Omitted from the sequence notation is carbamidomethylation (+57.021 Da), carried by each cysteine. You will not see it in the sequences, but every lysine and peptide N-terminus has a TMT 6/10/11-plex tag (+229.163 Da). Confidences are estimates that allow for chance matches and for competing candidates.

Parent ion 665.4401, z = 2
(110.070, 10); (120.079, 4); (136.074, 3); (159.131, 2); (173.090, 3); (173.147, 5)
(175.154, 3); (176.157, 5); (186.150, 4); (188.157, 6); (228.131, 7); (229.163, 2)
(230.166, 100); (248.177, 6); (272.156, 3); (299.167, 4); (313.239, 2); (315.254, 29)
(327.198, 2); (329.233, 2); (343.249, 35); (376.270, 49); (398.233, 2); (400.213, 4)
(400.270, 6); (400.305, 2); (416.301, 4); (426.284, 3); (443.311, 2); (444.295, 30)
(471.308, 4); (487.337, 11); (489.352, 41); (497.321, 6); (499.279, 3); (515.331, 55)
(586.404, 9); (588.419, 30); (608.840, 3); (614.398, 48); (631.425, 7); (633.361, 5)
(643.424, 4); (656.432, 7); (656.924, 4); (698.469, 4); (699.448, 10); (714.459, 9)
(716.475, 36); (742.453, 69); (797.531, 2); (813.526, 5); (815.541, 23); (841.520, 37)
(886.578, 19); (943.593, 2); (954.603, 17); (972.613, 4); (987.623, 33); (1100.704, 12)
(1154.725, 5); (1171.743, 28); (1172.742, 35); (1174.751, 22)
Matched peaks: y1 +K = 376.270; y2 +L = 489.352; y3 +V = 588.419; y4 +Q = 716.475; y5 +V = 815.541; y6 +A = 886.578; y7 +T = 987.623; b1 +L = 343.249; b2 +T = 444.295; b3 +A = 515.331; b4 +V = 614.398; b5 +Q = 742.453; b6 +V = 841.520; b7 +L = 954.603; y4-18 = 698.469; y4-17 = 699.448; b2-18 = 426.284; b3-18 = 497.321; a1 = 315.254; a2 = 416.301; a3 = 487.337; a4 = 586.404; a5 = 714.459; a6 = 813.526; prec-18^2 = 656.432; prec-17^2 = 656.924; internal TA = 173.090; internal VQ = 228.131; internal TAV = 272.156; internal AVQ = 299.167; internal VQV = 327.198; internal AVQV = 398.233; internal TAVQ = 400.213; whole tag = 230.166
Call: LTAVQVLK, near certain
Monoisotopic mass: 1328.8797 Da
Error: -10.6 ppm
Bonds covered: 7 of 7
Neutral mass: 1328.866 Da

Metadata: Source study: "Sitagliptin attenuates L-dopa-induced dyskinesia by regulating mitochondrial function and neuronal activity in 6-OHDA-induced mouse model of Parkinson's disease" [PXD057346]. The biological material was derived from Mus musculus. The sample: run type: fraction series; material: striatum; mixed conditions: vehicle + L-dopa and sitagliptin + L-dopa; fraction: fraction 01. enzyme=trypsin. Instrument: Orbitrap Exploris 240, HCD.